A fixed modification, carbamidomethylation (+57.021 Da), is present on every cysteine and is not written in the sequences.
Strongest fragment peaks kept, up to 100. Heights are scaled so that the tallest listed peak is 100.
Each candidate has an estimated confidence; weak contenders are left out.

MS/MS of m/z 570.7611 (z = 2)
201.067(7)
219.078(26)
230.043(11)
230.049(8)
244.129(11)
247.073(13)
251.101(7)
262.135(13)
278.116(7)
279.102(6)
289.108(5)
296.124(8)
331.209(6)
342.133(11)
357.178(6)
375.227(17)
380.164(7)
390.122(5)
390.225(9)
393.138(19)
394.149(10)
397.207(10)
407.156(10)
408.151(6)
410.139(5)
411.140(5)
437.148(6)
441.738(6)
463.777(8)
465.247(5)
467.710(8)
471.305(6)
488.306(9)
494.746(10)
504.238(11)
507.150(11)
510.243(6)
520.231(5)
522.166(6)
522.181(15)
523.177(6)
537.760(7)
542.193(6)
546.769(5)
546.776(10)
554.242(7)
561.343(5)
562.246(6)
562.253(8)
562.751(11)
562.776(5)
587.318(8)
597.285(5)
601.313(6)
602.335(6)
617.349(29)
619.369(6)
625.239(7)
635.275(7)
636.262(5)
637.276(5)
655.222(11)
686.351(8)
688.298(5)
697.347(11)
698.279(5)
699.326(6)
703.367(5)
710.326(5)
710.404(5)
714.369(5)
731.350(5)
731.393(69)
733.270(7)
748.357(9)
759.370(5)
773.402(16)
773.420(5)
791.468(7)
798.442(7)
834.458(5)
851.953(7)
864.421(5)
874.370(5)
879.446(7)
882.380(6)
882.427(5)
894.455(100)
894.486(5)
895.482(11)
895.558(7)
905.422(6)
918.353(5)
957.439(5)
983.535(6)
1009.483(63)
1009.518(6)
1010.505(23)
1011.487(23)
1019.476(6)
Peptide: MDYNEILDK
Chance of being right: 99%
Modified residues: none
Molecular formula: C49H77N11O18S
Calculated mass: 1139.5169 Da
Share of listed intensity explained: 42%
Bond coverage: 7 of 8
From protein: MalT-like TPR region domain-containing protein (NEF87_001244, A0ABY6HQV6)
Measured neutral mass: 1139.508 Da
Order taken from the database: D8-K9
Fragment ions: y7 (894.455); y6 (731.393); y8 (1009.483); y5 (617.349); a2 (219.078); internal DYN (393.138); y3 (375.227); internal DYNE (522.181); y2 (262.135); b2 (247.073); y2-H2O (244.129); b4-NH3 (507.150); internal YNE (407.156); y4 (488.306); prec-NH3^2 (562.253); internal NEI (357.178); b3 (410.139); y6-NH3 (714.369)

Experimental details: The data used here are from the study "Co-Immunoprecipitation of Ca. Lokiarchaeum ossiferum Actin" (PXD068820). The sample is from Candidatus Lokiarchaeum ossiferum. Recorded for this sample: material: formaldehyde-crosslinked cell lysate; treatment: anti-Lokiactin antibody pull-down; extract: immunoprecipitation, on-bead digest. Proteolysis: trypsin. Data acquired on timsTOF HT.